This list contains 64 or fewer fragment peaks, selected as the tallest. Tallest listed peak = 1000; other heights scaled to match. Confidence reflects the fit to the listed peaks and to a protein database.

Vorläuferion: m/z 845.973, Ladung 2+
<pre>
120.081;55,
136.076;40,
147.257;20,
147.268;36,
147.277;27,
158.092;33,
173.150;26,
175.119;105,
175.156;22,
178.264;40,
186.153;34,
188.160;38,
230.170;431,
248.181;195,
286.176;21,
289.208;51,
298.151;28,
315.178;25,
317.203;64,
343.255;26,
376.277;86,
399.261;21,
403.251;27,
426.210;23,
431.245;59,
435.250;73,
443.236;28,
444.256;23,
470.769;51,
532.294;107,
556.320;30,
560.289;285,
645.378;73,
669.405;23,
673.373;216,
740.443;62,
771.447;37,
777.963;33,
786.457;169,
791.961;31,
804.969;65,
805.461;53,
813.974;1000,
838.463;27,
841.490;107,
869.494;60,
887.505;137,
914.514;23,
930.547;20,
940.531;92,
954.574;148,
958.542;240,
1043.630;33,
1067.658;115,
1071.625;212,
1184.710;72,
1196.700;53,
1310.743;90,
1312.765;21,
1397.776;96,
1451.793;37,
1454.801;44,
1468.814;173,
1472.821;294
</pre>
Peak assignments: 175.119 (y(1)+ +R), 317.203 (b(1)+ +(tmt)-S), 431.245 (b(2)+ +N), 560.289 (b(3)+ +E), 673.373 (b(4)+ +I), 786.457 (b(5)+ +L), 887.505 (b(6)+ +T), 958.542 (b(7)+ +A), 1071.625 (b(8)+ +I), 1184.710 (b(9)+ +I), 1312.765 (b(10)+ +Q), 158.092 (y(1)-NH3+), 315.178 (y(3)-CH4SO+), 443.236 (y(4)-CH4SO+), 556.320 (y(5)-CH4SO+), 669.405 (y(6)-CH4SO+), 740.443 (y(7)-CH4SO+), 841.490 (y(8)-CH4SO+), 954.574 (y(9)-CH4SO+), 1067.658 (y(10)-CH4SO+), 1196.700 (y(11)-CH4SO+), 1310.743 (y(12)-CH4SO+), 869.494 (b(6)-H2O+), 940.531 (b(7)-H2O+), 289.208 (a(1)+), 403.251 (a(2)+), 532.294 (a(3)+), 645.378 (a(4)+), 930.547 (a(7)+), 1043.630 (a(8)+), 813.974 (prec-CH4SO++), 286.176 (int(LTA)), 399.261 (int(ILTA)), 230.170 (tag ion)
Top candidate: (tmt)-SNEILTAIIQGM(ox)R (high)
Mods: a TMT 6/10/11-plex tag on the N-terminus and oxidation on M12; Theoretical neutral mass: 1689.9286 Da; Bond coverage: 11 of 12; Residues whose order the peaks leave open: G11-M12

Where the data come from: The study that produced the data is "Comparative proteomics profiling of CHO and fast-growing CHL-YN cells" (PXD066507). Taxonomy: Cricetulus griseus. Sample conditions: tmt channels: CHO-K1-IgG cells, CHL-YN-IgG cells, lung tissue (triplicates); fraction: 24. Digestion enzyme: trypsin. Instrument and fragmentation method: Orbitrap Fusion Lumos, HCD.